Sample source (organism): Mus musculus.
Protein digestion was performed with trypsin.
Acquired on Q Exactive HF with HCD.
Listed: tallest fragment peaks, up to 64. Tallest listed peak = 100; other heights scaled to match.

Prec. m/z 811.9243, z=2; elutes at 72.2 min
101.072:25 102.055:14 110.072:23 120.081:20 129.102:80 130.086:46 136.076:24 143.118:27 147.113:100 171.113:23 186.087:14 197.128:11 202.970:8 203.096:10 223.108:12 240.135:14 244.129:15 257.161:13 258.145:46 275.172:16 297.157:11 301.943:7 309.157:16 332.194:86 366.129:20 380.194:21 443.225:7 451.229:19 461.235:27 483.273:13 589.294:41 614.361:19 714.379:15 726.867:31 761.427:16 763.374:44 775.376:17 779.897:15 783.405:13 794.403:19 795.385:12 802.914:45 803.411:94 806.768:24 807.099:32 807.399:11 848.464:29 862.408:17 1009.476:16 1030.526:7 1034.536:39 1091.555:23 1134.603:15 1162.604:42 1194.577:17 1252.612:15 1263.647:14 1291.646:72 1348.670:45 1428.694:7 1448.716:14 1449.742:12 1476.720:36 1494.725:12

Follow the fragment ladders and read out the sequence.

The precursor at m/z 811.9243, charge 2+, has a neutral mass of 1621.834 Da.

The y series is read from the C-terminus and starts from water plus a proton (19.018):
y1 147.113: +128.095 = K
y2 275.172: +128.059 = Q
y3 332.194: +57.022 = G
y4 461.235: +129.041 = E
y 589.294: +128.059 = a mass that would fit Q, or A + G
y 775.376: +186.082 = W
y 862.408: +87.032 = S
y 1009.476: +147.068 = F
y 1252.612: +243.136 = a mass that would fit D + K, or R + S
Gap between the last y ion and the whole peptide (MH+): 370.23 = unidentified residues

b ions: N-terminus first, starting mass one proton (1.007):
b2 171.113: +170.106 = a mass that would fit A + V, or G + L/I
b3 258.145: +87.032 = S
b 614.361: +356.216 = unidentified residues
b 761.427: +147.066 = F
b 848.464: +87.037 = S
b 1034.536: +186.072 = W
b 1091.555: +57.019 = G
b 1162.604: +71.049 = A
b 1291.646: +129.042 = E
b 1348.670: +57.024 = G
b 1476.720: +128.050 = Q
From the final b ion to the whole peptide (MH+ minus water): 128.11 = K

Across the two ladders, b 258.145 to the complement of y 1252.612: 113.09 = L/I

Result: <170.106>SL<243.136>FSWGAEGQK, incomplete where a mass is shown. Any L could be I.

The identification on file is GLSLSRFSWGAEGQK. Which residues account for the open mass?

170.106: GL, 170.106 by calculation
243.136: SR, 243.133 by calculation
The whole peptide comes to 1621.821 Da, against 1621.834 measured.

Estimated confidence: probable, 90%
Peaks accounted for:
- 147.113: y1
- 803.411: parent-NH3++
- 332.194: y3
- 129.102: y1-H2O
- 1291.646: b12
- 130.086: y1-NH3
- 258.145: b3
- 802.914: parent-H2O++
- 1348.670: b13
- 1162.604: b11
- 589.294: y6
- 1034.536: b9
- 1476.720: b14
- 726.867: y13++
- 848.464: b8
- 143.118: a2
- 461.235: y4
- 101.072: immonium Q
- 171.113: b2
- 1091.555: b10
- 120.081: immonium F
- 614.361: b6
- 775.376: y7
- 862.408: y8
- 761.427: b7
- 275.172: y2
- 1009.476: y9
- 1134.603: a11
- 1252.612: y11
- 1263.647: a12
- 186.087: internal-GQ
- 240.135: b3-H2O
- 102.055: immonium E
- 257.161: y2-H2O
- 783.405: y14++
- 443.225: y4-H2O